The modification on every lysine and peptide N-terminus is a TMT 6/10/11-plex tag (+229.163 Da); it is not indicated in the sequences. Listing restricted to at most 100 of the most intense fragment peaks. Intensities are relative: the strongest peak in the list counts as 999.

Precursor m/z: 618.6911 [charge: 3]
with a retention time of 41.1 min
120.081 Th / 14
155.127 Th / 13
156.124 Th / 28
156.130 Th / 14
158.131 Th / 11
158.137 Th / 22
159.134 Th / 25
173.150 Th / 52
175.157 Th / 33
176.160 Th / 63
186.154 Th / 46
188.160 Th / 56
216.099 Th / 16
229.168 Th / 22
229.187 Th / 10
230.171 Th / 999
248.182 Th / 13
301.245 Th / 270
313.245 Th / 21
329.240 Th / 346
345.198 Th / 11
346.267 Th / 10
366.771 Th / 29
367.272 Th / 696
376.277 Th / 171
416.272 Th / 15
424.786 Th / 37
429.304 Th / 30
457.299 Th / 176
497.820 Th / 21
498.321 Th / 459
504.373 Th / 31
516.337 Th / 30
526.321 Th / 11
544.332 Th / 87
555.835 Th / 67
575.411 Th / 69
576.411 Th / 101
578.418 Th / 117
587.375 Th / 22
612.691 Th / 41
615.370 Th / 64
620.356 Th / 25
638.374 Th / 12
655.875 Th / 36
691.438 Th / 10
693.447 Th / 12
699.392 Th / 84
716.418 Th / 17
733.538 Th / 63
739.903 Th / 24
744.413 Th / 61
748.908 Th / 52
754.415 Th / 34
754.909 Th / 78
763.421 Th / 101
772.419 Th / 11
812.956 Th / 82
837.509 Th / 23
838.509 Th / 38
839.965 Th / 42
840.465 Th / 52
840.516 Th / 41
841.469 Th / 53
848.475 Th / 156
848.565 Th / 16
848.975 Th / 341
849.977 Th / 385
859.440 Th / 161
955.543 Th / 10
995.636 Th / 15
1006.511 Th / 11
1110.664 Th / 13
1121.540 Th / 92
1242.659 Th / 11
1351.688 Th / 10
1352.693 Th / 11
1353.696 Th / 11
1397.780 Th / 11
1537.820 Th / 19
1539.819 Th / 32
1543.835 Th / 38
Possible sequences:
1) VQSAEDFDKK - near certain
Calculated mass: 1853.0503 Da; Precursor mass error: +0.6 ppm; Intensity explained: 66%; Cleavages seen: 9 of 9; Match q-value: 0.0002; From protein: GEO01508p1 (Dmel\CG8993, Q9W022); Residues: 37-46; Taxon: Drosophila melanogaster; Precursor neutral mass: 1853.051 Da
Fragment annotation: y1 = 376.277, y2 = 733.538, y2^2 = 367.272, y3 = 848.565, y3^2 = 424.786, y4 = 995.636, y4^2 = 498.321, y5 = 1110.664, y5^2 = 555.835, y6^2 = 620.356, y7^2 = 655.875, y8 = 1397.780, y8^2 = 699.392, y9^2 = 763.421, b1 = 329.240, b2 = 457.299, b3 = 544.332, b4 = 615.370, b5 = 744.413, b6 = 859.440, b7 = 1006.511, b8 = 1121.540, b9^2 = 739.903, y3-17^2 = 416.272, y9-18^2 = 754.415, y9-17^2 = 754.909, b3-18 = 526.321, a1 = 301.245, a2 = 429.304, a3 = 516.337, a4 = 587.375, a5 = 716.418, p-18^3 = 612.691, QS internal = 216.099, F immonium = 120.081, tag ion = 230.171

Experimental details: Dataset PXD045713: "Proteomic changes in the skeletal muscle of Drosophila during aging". The sample originates from Drosophila melanogaster. Digestion was done with trypsin. The peptide ions were fragmented by HCD; the mass spectrometer was Orbitrap Fusion.